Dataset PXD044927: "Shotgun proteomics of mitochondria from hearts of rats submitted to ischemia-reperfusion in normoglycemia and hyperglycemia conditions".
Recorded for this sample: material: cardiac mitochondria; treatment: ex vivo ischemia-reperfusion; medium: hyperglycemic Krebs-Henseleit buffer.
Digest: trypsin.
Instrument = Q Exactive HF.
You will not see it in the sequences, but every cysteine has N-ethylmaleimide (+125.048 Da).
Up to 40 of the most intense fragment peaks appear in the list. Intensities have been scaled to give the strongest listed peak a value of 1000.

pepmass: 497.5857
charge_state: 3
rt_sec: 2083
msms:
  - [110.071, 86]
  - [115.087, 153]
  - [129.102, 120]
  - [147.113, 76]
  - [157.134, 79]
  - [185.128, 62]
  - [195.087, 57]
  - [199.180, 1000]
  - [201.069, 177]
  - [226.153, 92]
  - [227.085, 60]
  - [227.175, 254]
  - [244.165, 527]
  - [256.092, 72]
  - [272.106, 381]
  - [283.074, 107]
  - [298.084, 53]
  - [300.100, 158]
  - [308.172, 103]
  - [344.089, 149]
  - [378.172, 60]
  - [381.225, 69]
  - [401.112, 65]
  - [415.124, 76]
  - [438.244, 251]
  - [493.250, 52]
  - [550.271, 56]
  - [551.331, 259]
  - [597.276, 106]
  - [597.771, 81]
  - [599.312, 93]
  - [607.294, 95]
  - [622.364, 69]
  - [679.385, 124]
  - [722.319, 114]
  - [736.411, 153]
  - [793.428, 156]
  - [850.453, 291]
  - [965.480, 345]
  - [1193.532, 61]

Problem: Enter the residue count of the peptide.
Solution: 15 amino acid residues.

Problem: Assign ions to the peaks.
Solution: 147.113 = y1 +K | 244.165 = y2 +P | 381.225 = y3 +H | 438.244 = y4 +G | 551.331 = y5 +L | 622.364 = y6 +A | 679.385 = y7 +G | 736.411 = y8 +G | 793.428 = y9 +G | 850.453 = y10 +G | 965.480 = y11 +D | 1193.532 = y12 +C | 597.276 = y12²⁺ | 227.175 = b2 +II | 129.102 = y1-H2O | 226.153 = y2-H2O | 199.180 = a2 | 157.134 = int. IA-CO | 185.128 = int. IA | 195.087 = int. GH | 272.106 = int. AC-CO | 300.100 = int. AC | 308.172 = int. LGH | 344.089 = int. CD | 401.112 = int. CDG | 110.071 = immonium H

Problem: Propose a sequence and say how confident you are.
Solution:
- IIACDGGGGALGHPK: 99%